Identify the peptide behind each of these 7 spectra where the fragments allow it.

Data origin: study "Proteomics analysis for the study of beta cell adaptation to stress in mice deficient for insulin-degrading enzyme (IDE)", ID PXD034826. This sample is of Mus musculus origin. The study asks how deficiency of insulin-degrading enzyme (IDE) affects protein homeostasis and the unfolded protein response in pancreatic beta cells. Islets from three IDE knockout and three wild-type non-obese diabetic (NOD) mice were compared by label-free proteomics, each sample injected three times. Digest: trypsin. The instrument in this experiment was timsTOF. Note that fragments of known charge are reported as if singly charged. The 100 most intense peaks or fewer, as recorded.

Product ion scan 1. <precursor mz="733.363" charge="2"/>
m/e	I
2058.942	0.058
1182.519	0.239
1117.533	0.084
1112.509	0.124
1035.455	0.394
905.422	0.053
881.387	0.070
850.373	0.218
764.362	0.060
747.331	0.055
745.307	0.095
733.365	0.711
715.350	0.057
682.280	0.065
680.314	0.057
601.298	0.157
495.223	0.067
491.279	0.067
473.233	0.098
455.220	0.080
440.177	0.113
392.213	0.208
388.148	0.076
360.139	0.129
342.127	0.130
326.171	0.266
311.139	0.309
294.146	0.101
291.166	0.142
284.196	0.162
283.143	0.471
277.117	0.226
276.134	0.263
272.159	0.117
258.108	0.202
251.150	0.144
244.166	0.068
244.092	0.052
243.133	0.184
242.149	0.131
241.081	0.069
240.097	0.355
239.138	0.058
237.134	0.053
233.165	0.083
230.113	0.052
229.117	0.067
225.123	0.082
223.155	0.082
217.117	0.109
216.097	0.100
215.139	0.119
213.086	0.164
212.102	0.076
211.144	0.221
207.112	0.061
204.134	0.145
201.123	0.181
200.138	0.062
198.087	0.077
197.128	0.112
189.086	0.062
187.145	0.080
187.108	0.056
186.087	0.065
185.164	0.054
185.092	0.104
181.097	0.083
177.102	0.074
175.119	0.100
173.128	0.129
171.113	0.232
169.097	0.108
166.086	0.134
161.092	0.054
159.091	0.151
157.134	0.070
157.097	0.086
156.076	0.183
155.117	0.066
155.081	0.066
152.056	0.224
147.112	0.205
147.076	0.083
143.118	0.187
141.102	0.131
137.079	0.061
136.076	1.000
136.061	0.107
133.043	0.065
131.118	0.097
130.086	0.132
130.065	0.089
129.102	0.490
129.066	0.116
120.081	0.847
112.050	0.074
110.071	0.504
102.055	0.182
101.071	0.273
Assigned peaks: none made
Suggested sequence: unknown

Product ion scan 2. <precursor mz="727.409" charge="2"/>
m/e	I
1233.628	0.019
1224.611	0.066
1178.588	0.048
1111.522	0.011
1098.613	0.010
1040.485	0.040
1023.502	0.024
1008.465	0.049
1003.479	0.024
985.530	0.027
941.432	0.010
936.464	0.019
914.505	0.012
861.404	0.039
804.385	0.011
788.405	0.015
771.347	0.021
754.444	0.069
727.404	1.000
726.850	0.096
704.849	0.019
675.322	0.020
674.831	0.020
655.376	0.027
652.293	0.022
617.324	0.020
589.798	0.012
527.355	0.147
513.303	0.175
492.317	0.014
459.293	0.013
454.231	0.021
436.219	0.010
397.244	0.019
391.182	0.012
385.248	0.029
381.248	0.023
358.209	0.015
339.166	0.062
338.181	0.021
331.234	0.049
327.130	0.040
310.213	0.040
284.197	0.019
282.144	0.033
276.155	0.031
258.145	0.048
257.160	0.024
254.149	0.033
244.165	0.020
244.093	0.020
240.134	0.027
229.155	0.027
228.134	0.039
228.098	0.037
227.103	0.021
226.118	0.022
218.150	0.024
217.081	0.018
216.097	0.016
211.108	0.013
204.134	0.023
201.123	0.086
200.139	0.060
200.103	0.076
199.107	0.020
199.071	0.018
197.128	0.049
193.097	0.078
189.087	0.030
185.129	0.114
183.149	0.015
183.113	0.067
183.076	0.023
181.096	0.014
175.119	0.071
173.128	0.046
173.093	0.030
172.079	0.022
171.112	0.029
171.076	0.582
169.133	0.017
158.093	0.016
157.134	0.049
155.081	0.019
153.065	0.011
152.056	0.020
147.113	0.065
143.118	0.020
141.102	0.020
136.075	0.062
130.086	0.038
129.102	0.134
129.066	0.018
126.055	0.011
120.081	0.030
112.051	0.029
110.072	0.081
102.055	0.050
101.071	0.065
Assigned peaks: 147.113 (y1+ +K); 459.293 (y4+ +ALQ); 914.505 (y8+); 228.134 (b2+ +QV); 129.102 (y1-H2O+); 130.086 (y1-NH3+); 257.160 (y2-H2O+); 258.145 (y2-NH3+); 513.303 (y5-NH3+); 211.108 (b2-NH3+); 338.181 (b3-H2O+); 339.166 (b3-NH3+); 101.071 (a1+); 200.139 (a2+); 727.404 (prec++)
Suggested sequence: QVQLAQQQAALQK, 99%
Monoisotopic mass: 1452.8049 Da
Cleavages seen: 4 of 12
Protein: Golgi resident protein GCP60 (Acbd3, Q8BMP6)
Organism: Mus musculus
Residues the ladder does not order: Q1-V2, Q3-A5, Q6-A9, A10-Q12

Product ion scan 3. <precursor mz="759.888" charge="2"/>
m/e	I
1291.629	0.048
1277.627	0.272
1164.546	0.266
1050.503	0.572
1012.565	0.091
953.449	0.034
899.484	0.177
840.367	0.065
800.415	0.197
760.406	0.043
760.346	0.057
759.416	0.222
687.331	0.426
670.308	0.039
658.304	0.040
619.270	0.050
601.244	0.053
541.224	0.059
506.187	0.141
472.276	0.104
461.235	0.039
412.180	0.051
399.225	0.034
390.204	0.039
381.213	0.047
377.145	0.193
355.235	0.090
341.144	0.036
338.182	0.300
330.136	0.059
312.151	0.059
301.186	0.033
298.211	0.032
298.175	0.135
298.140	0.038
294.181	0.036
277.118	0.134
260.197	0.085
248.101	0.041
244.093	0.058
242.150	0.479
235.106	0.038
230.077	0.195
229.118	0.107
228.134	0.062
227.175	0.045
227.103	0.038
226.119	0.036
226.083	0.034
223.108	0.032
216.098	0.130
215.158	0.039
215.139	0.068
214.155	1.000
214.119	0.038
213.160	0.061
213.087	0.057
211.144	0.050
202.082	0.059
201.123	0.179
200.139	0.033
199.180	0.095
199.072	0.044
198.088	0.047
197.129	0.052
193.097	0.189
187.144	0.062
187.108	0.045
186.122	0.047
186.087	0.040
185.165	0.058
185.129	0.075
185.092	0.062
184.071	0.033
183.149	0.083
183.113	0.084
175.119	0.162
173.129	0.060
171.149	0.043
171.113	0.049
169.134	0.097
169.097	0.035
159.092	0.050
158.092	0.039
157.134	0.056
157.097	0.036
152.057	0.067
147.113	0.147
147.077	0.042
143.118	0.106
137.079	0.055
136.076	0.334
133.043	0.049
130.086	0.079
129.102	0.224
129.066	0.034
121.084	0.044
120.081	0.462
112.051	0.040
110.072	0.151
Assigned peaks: 175.119 (y1+ +R); 338.182 (y2+ +Y); 840.367 (y6+); 953.449 (y7+ +L); 1050.503 (y8+ +P); 1164.546 (y9+ +N); 1277.627 (y10+ +L); 129.066 (b1+ +(+57.02)-A); 242.150 (b2+ +I); 355.235 (b3+ +L); 158.092 (y1-NH3+); 214.155 (a2+); 133.043 (immonium C(cam)); 136.076 (immonium Y); 137.079 (immonium Y iso1); 215.158 (a2+ iso1)
Suggested sequence: (+57.02)-AILNPLC(+57.02)QVDYR, 80%

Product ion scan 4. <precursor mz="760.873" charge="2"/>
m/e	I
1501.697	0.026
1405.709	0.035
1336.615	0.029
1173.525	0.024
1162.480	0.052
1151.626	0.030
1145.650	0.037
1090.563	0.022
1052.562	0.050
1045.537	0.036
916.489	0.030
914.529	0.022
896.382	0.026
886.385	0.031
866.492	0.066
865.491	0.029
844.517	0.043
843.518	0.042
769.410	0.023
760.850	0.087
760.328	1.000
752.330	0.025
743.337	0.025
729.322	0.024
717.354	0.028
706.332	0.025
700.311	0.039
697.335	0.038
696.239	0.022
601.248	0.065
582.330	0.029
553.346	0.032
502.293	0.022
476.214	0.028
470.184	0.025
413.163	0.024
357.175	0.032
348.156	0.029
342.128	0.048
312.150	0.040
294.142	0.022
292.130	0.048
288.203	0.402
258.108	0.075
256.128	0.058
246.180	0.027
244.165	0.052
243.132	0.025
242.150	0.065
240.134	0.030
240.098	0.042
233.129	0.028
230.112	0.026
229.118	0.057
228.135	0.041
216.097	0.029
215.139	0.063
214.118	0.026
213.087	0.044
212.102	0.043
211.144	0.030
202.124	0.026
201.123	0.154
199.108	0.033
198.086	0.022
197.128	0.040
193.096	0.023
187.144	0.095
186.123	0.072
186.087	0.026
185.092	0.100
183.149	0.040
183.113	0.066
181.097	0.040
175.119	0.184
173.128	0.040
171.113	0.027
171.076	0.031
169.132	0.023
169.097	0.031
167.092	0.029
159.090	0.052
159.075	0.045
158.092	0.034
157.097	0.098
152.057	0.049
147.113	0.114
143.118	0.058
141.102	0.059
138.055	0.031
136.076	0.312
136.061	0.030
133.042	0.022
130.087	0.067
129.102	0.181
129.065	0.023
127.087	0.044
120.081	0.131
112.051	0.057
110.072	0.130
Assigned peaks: 147.113 (y1+ +K); 246.180 (y2+ +V); 553.346 (y4+ +H(+57.02)L); 916.489 (y7+ +FTD); 1045.537 (y8+ +E); 717.354 (y11++ +PYQ); 185.092 (b2+ +SP); 348.156 (b3+ +Y); 476.214 (b4+ +Q); 752.330 (b6+ +EF); 1162.480 (b9+ +TDH(+57.02)); 129.102 (y1-H2O+); 130.087 (y1-NH3+); 157.097 (a2+); 110.072 (immonium H); 120.081 (immonium F); 136.076 (immonium Y)
Suggested sequence: SPYQEFTDH(+57.02)LVK, 75%

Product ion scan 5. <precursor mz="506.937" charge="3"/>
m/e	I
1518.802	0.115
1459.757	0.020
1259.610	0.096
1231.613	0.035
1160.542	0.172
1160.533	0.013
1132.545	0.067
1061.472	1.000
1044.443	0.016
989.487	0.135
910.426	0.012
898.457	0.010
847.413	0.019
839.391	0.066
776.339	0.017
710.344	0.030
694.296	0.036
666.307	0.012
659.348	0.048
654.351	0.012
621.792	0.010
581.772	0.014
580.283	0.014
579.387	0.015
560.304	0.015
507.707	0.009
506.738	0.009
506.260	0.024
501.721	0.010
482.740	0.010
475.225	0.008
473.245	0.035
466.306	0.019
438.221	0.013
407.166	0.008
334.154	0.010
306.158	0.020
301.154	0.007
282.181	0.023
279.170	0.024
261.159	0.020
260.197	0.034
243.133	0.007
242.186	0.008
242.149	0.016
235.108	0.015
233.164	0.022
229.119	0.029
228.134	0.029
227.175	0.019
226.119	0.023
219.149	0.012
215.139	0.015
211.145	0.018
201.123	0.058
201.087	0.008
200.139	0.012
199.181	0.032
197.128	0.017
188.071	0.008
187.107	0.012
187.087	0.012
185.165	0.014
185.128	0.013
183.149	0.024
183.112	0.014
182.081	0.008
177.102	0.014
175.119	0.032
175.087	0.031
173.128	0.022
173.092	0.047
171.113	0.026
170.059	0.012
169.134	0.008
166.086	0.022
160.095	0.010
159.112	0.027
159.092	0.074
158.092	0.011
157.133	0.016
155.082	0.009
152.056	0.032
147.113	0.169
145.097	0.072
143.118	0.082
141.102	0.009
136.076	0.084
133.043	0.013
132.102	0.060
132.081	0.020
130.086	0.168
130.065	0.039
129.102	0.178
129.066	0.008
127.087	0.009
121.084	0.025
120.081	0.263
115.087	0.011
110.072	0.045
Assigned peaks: 147.113 (y1+ +K); 260.197 (y2+ +I); 306.158 (y5++ +D(+37.95)VV); 654.351 (y11++); 1061.472 (b9+); 1160.542 (b10+ +V); 1259.610 (b11+ +V); 129.102 (y1-H2O+); 130.086 (y1-NH3+); 242.186 (y2-H2O+); 1044.443 (b9-NH3+); 1132.545 (a10+); 1231.613 (a11+); 1518.802 (prec+); 143.118 (internal VA-CO); 171.113 (internal VA); 183.149 (internal PI-CO); 199.181 (internal IL-CO); 211.145 (internal PI); 227.175 (internal IL); 159.092 (immonium W); 160.095 (immonium W iso1)
Suggested sequence: NPILWNVADVVIK and a calcium ion in place of two protons (+37.947 Da), position not fixed by the fragments, 80%

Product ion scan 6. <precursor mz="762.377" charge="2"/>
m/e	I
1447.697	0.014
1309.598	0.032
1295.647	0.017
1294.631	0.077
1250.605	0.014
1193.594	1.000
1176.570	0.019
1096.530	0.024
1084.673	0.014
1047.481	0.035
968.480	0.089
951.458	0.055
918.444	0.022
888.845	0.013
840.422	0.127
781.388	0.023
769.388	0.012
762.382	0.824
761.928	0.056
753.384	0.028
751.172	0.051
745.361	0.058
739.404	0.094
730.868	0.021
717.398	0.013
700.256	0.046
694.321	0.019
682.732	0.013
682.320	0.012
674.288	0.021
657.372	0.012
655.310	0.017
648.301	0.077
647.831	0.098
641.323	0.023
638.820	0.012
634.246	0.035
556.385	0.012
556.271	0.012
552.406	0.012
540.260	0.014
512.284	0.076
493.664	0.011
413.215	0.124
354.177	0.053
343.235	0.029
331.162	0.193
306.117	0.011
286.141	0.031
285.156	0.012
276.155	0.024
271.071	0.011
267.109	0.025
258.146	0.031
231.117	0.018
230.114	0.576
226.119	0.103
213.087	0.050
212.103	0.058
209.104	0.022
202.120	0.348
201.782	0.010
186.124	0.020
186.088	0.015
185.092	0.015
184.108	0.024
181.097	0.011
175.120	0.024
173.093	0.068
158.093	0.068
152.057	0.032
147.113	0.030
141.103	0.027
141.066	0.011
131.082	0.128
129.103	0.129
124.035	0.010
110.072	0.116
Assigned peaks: 147.113 (y1+ +K); 276.155 (y2+ +E); 413.215 (y3+ +H); 512.284 (y4+ +V); 641.323 (y5+ +E); 769.388 (y6+ +Q); 840.422 (y7+ +A); 968.480 (y8+ +Q); 1096.530 (y9+ +Q); 1193.594 (y10+ +P); 1294.631 (y11+ +T); 647.831 (y11++); 230.114 (b2+ +(+57.02)-TA); 331.162 (b3+ +T); 556.271 (b5+ +PQ); 129.103 (y1-H2O+); 258.146 (y2-H2O+); 951.458 (y8-NH3+); 540.260 (y9-NH3++); 1176.570 (y10-NH3+); 638.820 (y11-H2O++); 212.103 (b2-H2O+); 131.082 (a1+); 202.120 (a2+); 753.384 (prec-H2O++); 762.382 (prec++); 173.093 (internal AT); 226.119 (internal PQ); 267.109 (internal HE); 354.177 (internal PQQ); 682.320 (internal PQQAQE); 110.072 (immonium H); 231.117 (b2+ iso1)
Suggested sequence: (+57.02)-TATPQQAQEVHEK, 70%

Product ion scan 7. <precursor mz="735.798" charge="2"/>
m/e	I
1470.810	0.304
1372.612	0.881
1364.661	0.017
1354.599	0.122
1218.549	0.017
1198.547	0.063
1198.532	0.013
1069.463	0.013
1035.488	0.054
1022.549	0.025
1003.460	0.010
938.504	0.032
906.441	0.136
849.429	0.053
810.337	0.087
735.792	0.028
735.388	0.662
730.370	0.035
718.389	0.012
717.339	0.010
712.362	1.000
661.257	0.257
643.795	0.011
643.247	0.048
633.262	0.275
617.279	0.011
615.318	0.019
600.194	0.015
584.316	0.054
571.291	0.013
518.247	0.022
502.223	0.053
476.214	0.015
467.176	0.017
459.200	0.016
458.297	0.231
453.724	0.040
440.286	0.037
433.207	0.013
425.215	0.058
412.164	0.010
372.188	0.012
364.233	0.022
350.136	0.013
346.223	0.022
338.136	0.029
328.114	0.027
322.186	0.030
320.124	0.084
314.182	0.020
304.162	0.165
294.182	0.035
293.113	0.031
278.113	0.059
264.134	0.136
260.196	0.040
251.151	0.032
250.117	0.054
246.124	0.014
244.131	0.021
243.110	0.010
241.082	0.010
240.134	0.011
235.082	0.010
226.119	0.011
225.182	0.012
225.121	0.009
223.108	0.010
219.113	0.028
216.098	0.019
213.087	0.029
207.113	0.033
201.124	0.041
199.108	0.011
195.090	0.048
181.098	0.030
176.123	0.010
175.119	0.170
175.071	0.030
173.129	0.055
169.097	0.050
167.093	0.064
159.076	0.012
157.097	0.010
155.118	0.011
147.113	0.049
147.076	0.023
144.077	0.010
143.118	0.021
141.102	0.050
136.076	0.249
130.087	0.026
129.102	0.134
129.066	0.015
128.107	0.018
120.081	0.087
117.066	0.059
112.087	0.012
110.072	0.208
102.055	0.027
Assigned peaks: 175.119 (y1+ +R); 304.162 (y2+ +E); 433.207 (y3+ +E); 600.194 (y4+ +S(+79.97)); 810.337 (y6+ +PL); 175.071 (b2+ +SS); 338.136 (b3+ +Y); 467.176 (b4+ +E); 661.257 (b6+ +GH); 502.223 (y4-H3PO4+); 615.318 (y5-H3PO4+); 712.362 (y6-H3PO4+); 849.429 (y7-H3PO4+); 425.215 (y7-H3PO4++); 906.441 (y8-H3PO4+); 453.724 (y8-H3PO4++); 1035.488 (y9-H3PO4+); 518.247 (y9-H3PO4++); 1198.547 (y10-H3PO4+); 320.124 (b3-H2O+); 643.247 (b6-H2O+); 1069.463 (b10-H3PO4+); 147.076 (a2+); 633.262 (a6+); 167.093 (internal GH-CO); 195.090 (internal GH); 293.113 (internal YE); 350.136 (internal YEG); 102.055 (immonium E); 110.072 (immonium H); 112.087 (immonium R-NH3); 136.076 (immonium Y); 176.123 (y1+ iso1)
Suggested sequence: SSYEGHPLS(+79.97)EER, 99%
Monoisotopic mass: 1469.5824 Da
Cleavages seen: 8 of 11
Protein: Secretogranin-1 (Chgb, P16014)
Organism: Mus musculus
Residues the ladder does not order: G5-H6, P7-L8